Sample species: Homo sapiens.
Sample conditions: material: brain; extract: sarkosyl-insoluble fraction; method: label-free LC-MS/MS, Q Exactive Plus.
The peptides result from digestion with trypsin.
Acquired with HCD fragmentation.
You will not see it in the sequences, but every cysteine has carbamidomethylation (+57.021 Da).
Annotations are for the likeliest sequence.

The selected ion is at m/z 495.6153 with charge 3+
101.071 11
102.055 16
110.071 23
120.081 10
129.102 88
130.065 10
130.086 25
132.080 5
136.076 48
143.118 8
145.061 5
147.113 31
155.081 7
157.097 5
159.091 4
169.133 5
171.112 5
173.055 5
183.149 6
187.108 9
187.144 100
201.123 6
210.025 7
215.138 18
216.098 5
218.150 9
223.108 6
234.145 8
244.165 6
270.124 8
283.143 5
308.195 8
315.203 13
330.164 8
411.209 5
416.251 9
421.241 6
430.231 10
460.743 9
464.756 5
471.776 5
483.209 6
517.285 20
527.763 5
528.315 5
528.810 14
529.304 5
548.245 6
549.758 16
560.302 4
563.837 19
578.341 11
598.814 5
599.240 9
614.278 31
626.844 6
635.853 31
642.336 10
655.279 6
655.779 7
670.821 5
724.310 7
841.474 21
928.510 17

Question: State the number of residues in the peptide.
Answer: Residue count: 14.

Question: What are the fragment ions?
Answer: y_1 +K (147.113), y_2 +A (218.150), y_3 +P (315.203), y_4 +T (416.251), y_6++ +AK (308.195), y_8 +PE (841.474), y_8++ (421.241), y_9 +S (928.510), y_9++ (464.756), y_10++ +K (528.810), y_11++ +V (578.341), y_12++ +D (635.853), b_2 +TL (215.138), b_3 +D (330.164), y_1-H2O (129.102), y_1-NH3 (130.086), y_2-NH3 (201.123), y_12-H2O++ (626.844), a_2 (187.144), int. DVKS (430.231), imm E (102.055)

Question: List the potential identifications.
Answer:
1. TLDVKSPEAKTPAK 99%